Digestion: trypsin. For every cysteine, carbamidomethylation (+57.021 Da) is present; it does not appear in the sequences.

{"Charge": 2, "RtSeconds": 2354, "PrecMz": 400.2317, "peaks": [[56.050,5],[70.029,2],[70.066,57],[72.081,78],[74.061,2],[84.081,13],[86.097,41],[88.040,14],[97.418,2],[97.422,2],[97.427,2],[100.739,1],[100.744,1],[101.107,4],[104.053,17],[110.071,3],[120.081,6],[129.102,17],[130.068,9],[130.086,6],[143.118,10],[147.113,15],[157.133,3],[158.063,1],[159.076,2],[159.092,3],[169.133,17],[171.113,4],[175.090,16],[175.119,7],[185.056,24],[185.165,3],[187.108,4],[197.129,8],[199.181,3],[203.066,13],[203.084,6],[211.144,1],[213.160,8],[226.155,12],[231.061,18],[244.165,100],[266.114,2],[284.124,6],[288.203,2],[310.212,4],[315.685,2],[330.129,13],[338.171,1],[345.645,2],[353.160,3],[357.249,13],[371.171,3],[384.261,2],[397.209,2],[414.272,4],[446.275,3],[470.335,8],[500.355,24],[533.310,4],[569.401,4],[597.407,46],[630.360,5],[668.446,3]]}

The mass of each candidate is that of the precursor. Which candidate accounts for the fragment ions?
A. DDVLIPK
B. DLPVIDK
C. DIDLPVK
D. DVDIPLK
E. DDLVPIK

The answer is A.

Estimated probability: 99%
Peak assignments: 70.066 imm(P), 72.081 imm(V), 84.081 imm(K-NH3), 86.097 imm(L/I), 88.040 a1+, 101.107 imm(K), 129.102 y1-H2O+, 130.086 y1-NH3+, 147.113 y1+, 185.165 internal VL-CO, 203.066 a2+, 211.144 internal IP, 213.160 internal VL, 226.155 y2-H2O+, 231.061 b2+, 244.165 y2+, 330.129 b3+, 357.249 y3+, 470.335 y4+, 569.401 y5+